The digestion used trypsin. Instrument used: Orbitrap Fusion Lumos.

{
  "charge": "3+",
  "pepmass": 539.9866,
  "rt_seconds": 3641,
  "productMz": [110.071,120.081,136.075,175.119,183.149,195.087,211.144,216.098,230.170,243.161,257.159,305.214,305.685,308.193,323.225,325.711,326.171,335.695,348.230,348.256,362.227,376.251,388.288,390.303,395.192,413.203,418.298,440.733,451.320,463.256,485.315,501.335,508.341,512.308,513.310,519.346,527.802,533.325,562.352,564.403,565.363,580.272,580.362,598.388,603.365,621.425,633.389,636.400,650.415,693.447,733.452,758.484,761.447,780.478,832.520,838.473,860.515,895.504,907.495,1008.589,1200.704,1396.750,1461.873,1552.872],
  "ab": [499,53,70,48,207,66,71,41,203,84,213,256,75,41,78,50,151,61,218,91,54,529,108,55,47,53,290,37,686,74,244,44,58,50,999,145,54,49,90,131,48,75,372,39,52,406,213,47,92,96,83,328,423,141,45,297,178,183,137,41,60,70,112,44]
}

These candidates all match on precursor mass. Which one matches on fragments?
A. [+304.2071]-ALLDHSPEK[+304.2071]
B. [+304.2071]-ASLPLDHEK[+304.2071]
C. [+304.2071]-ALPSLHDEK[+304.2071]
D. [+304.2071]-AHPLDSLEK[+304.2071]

Choice D, [+304.2071]-AHPLDSLEK[+304.2071]. Series b and y, matched ions: 3 for A, 3 for B, 3 for C and 13 for D.

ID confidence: confident
Explained peaks: {"y1": 451.320, "y2": 580.362, "y3": 693.447, "y4": 780.478, "y5": 895.504, "y6": 1008.589, "b1": 376.251, "b2": 513.310, "b2++": 257.159, "b3++": 305.685, "b4++": 362.227, "b5": 838.473, "b6++": 463.256, "y2-H2O": 562.352, "b6-H2O": 907.495, "a1": 348.256, "a2": 485.315, "internal PL-CO": 183.149, "internal PL": 211.144, "internal PLD": 326.171, "internal PLDS": 413.203, "immonium H": 110.071, "intact tag": 305.214}
Apparently also in the isolation window: [+304.2071]-ITNQVHGLK[+304.2071] [z=3] - b2 519.346, y2 564.403, y3 621.425, b3 633.389, y4 758.484, b4 761.447, b5 860.515, y8 1200.704